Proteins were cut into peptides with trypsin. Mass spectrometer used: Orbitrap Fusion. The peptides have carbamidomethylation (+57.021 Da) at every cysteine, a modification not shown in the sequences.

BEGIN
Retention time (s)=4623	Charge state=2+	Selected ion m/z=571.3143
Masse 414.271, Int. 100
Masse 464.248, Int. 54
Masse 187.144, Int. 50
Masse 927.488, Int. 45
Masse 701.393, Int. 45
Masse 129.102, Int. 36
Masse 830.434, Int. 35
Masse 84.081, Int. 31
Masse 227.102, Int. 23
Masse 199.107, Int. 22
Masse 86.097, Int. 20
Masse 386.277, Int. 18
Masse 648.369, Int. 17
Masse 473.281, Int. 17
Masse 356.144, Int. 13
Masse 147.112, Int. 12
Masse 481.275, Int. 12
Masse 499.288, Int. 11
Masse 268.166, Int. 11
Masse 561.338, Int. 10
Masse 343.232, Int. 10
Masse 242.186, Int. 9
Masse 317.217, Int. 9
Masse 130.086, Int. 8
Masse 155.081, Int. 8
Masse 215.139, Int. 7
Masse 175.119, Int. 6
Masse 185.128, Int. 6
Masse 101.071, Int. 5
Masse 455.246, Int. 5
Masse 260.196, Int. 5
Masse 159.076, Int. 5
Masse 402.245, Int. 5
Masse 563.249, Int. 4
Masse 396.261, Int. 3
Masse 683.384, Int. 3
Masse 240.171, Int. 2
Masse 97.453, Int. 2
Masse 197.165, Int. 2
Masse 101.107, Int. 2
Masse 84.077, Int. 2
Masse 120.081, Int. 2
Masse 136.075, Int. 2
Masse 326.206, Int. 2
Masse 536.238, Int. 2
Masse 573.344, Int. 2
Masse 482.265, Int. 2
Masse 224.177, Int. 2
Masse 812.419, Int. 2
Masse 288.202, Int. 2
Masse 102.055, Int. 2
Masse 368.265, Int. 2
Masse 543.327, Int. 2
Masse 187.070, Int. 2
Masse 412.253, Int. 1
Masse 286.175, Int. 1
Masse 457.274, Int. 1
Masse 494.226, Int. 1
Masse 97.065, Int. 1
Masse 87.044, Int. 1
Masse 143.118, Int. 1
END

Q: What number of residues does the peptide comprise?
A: Residue count: 10.

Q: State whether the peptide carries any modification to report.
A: No reportable modification.

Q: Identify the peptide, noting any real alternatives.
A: TLPEEVANLR
ID confidence: confident, 99%
Could also be: none

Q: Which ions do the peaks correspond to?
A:
- y8^2+, 464.248
- a2, 187.144
- y8, 927.488
- y6, 701.393
- y7, 830.434
- PE internal, 227.102
- PE-CO internal, 199.107
- imm. L/I, 86.097
- y4, 473.281
- PEE internal, 356.144
- b2, 215.139
- y1, 175.119
- y8-H2O^2+, 455.246
- y3, 402.245
- y6-H2O, 683.384
- y7-H2O, 812.419
- y2, 288.202
- imm. E, 102.055

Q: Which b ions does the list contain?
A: b2.

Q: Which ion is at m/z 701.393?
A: At m/z 701.393 the ion is y6, which denotes the last 6 residues (EVANLR), charge 1+.